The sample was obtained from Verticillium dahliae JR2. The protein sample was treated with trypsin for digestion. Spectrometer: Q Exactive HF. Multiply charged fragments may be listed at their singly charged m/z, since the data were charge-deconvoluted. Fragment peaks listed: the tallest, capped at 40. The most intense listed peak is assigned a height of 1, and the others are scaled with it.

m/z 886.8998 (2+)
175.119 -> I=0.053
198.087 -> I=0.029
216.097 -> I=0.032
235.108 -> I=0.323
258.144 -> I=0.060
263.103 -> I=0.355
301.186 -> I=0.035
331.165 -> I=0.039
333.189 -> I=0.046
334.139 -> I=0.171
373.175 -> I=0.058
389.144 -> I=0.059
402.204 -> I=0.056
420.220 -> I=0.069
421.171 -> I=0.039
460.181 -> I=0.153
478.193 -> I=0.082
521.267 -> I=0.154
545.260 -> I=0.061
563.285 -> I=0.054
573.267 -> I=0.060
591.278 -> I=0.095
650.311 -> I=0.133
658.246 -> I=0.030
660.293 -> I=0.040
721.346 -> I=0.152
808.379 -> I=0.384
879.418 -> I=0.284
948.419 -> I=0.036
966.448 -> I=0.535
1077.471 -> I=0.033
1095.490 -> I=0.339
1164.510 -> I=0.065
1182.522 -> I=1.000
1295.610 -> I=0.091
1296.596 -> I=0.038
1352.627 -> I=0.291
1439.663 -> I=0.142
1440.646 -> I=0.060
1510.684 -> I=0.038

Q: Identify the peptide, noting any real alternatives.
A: DFASGLSESASAETSSAR
Confidence: firm, 99%

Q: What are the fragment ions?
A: 175.119 is y1; 333.189 is y3; 420.220 is y4; 521.267 is y5; 650.311 is y6; 721.346 is y7; 808.379 is y8; 879.418 is y9; 966.448 is y10; 1095.490 is y11; 1182.522 is y12; 1295.610 is y13; 1352.627 is y14; 1439.663 is y15; 263.103 is b2; 334.139 is b3; 421.171 is b4; 478.193 is b5; 591.278 is b6; 1077.471 is y11-H2O; 1164.510 is y12-H2O; 460.181 is b5-H2O; 573.267 is b6-H2O; 660.293 is b7-H2O; 235.108 is a2; 563.285 is a6; 198.087 is internal ASG-H2O; 216.097 is internal ASG; 258.144 is internal SGL

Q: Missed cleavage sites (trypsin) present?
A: No site was missed.

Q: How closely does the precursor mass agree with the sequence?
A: That is an error of -0.6 ppm, since the calculated m/z is 886.9003.

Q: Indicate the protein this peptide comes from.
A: Frequency clock protein (BJF96_g4188, A0AA44WK64), residues 123 to 140 (not unique: other genes encoding it, 1).

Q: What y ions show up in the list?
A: y1, y3, y4, y5, y6, y7, y8, y9, y10, y11, y12, y13, y14 and y15.